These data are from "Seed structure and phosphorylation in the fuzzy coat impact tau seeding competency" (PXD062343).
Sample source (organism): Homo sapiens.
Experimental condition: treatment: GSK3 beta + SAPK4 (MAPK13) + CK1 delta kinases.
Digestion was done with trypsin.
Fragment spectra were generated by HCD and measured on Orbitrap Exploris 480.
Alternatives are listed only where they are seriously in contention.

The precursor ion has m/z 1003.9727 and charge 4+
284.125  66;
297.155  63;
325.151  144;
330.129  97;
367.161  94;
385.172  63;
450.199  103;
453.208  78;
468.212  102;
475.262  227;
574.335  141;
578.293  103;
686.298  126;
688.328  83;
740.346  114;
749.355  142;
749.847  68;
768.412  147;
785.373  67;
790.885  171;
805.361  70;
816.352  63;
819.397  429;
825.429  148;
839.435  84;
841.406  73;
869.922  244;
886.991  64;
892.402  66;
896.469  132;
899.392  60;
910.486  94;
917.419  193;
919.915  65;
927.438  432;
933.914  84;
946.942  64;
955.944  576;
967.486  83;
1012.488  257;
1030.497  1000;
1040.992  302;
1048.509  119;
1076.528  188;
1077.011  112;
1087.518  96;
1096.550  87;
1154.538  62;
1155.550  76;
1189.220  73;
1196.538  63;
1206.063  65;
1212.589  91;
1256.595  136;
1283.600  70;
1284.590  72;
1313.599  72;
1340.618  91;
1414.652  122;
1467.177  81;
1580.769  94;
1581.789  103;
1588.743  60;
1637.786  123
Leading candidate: QAAAQPHTEIPEGTTAEEAGIGDTPSLEDEAAGH[+57.0215]VTQAR (doubtful)
Observed mass: 4011.862 Da
Ions assigned:
284.125  66 [int(PEG)];
297.155  63 [int(AQP)];
325.151  144 [b4-NH3+];
330.129  97 [int(AEE)];
367.161  94 [none];
385.172  63 [int(PEGT)];
450.199  103 [none];
453.208  78 [b5-NH3+];
468.212  102 [none];
475.262  227 [y4+];
574.335  141 [y5+];
578.293  103 [int(PHTEI)];
686.298  126 [none];
688.328  83 [none];
740.346  114 [none];
749.355  142 [none];
749.847  68 [none];
768.412  147 [y6+];
785.373  67 [none];
790.885  171 [none];
805.361  70 [none];
816.352  63 [none];
819.397  429 [y15++];
825.429  148 [y7+];
839.435  84 [none];
841.406  73 [none];
869.922  244 [y16++];
886.991  64 [none];
892.402  66 [none];
896.469  132 [y8+];
899.392  60 [none];
910.486  94 [none];
917.419  193 [b9-NH3+];
919.915  65 [none];
927.438  432 [y17++];
933.914  84 [none];
946.942  64 [y18-H2O++];
955.944  576 [y18++];
967.486  83 [none];
1012.488  257 [y19++];
1030.497  1000 [b10-NH3+];
1040.992  302 [y20++];
1048.509  119 [none];
1076.528  188 [none];
1077.011  112 [none];
1087.518  96 [none];
1096.550  87 [y10+];
1154.538  62 [none];
1155.550  76 [none];
1189.220  73 [none];
1196.538  63 [none];
1206.063  65 [none];
1212.589  91 [none];
1256.595  136 [none];
1283.600  70 [none];
1284.590  72 [none];
1313.599  72 [none];
1340.618  91 [y12+];
1414.652  122 [b14-NH3+];
1467.177  81 [none];
1580.769  94 [none];
1581.789  103 [none];
1588.743  60 [none];
1637.786  123 [y15+]